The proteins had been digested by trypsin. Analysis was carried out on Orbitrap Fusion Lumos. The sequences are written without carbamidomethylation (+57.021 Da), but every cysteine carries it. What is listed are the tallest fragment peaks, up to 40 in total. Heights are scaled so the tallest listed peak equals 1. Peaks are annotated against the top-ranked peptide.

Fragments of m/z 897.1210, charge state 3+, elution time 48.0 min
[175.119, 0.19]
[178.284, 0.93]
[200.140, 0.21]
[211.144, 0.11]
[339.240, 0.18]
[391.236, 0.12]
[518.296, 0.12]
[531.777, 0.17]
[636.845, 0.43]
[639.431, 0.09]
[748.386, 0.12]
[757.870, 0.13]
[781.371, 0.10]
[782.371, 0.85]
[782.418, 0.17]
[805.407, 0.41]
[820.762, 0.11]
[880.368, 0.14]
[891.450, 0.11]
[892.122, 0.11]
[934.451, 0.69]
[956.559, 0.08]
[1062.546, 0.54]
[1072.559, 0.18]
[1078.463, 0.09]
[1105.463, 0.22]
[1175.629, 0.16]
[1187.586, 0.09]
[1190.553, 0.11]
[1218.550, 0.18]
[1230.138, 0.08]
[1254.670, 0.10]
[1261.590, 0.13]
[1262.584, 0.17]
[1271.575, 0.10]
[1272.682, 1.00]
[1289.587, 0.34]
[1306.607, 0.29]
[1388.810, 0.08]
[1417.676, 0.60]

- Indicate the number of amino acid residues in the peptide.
  The peptide has 24 residues.

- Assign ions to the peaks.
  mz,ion
175.119,y1
518.296,y4
748.386,y6
805.407,y7
934.451,y8
1062.546,y9
531.777,y9++
1175.629,y10
1272.682,y11
636.845,y11++
1230.138,y22++
1105.463,b10
1218.550,b11
1289.587,b12
1417.676,b13
757.870,b14++
1254.670,y11-H2O
1271.575,b12-H2O
1190.553,a11
1261.590,a12
891.450,prec-NH3+++
200.140,AK internal
211.144,PL internal
339.240,KPL internal
1262.584,a12 iso1

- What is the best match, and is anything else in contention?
  ETDCGTDRGILAKPLKEGTETIER
Match confidence: confident, 99%

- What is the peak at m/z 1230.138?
  The peak at m/z 1230.138 is the ion y22++, which here means the last 22 residues (DCGTDRGILAKPLKEGTETIER), charge 2+.

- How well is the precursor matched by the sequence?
  Against the calculated m/z of 897.1202, the error is +0.9 ppm.

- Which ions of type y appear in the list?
  y1, y4, y6, y7, y8, y9, y10, y11 and y22.